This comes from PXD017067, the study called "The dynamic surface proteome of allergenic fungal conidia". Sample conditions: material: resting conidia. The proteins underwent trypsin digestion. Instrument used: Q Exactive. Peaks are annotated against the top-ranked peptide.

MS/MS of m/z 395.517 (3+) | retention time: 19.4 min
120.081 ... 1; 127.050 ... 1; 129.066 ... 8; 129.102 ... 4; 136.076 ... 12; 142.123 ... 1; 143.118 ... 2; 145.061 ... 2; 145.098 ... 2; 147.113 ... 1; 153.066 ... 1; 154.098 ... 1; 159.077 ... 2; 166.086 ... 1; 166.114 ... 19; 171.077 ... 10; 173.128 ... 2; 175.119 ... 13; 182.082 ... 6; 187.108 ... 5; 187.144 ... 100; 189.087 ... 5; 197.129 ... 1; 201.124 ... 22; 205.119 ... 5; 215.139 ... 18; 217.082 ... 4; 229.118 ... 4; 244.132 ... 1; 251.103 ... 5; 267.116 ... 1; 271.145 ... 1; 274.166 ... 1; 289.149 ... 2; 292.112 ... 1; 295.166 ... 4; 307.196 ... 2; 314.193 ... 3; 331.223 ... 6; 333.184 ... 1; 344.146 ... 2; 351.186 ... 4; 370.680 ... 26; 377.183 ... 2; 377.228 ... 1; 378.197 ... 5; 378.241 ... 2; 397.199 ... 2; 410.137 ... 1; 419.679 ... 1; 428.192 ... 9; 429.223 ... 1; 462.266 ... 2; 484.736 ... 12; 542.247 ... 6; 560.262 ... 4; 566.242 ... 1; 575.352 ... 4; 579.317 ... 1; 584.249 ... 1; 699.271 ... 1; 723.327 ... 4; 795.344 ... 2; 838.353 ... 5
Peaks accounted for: y1 +R (175.12); y2 +R (331.22); y2^2 (166.11); y4^2 +MD (289.15); y5^2 +Y (370.68); y6^2 +D (428.19); y7^2 +I (484.74); y8^2 +D (542.25); b2 +TD (217.08); y2-NH3 (314.19); y3-NH3 (429.22); y4-NH3 (560.26); y5-NH3 (723.33); y6-NH3 (838.35); y6-NH3^2 (419.68); a2 (189.09); internal DID (344.15); internal DYM (410.14); internal YMDR (566.24); immonium Y (136.08)
Putative IDs:
1. TDIDYMDRR	0.99
Modifications: none; Elemental formula: C48H77N15O18S; Theoretical neutral mass: 1183.5292 Da; Explained intensity: 36%; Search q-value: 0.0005; Measured neutral mass: 1183.529 Da; Termini: one end was not made by the enzyme